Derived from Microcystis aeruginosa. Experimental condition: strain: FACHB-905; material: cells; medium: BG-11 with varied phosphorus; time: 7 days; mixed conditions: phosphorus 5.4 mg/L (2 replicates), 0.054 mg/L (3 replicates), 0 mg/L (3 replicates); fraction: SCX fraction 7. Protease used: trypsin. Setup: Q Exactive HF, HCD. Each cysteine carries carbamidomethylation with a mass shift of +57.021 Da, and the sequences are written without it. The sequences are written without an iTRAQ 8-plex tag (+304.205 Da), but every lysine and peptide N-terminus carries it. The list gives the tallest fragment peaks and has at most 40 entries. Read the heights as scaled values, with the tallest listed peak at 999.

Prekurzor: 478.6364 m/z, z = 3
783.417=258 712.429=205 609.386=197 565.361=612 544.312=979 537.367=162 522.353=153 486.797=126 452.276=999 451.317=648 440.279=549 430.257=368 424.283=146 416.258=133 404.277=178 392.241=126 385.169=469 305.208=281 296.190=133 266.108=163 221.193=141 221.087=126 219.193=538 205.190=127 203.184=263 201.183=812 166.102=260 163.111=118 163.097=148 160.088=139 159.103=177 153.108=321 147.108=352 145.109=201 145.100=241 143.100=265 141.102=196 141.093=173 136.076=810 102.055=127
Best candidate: FLFIGTK 90%
Modifications: only the fixed ones
Calculated monoisotopic mass: 1432.8903 Da
Precursor error: -2.1 ppm
Cleavages seen: 5 of 6
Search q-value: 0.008
Peaks accounted for:
y3-H2O 2+: 296.19
tag ion: 305.21
a1: 424.28
y1: 451.32
b1: 452.28
a2: 537.37
b2: 565.36
y3: 609.39
b3: 712.43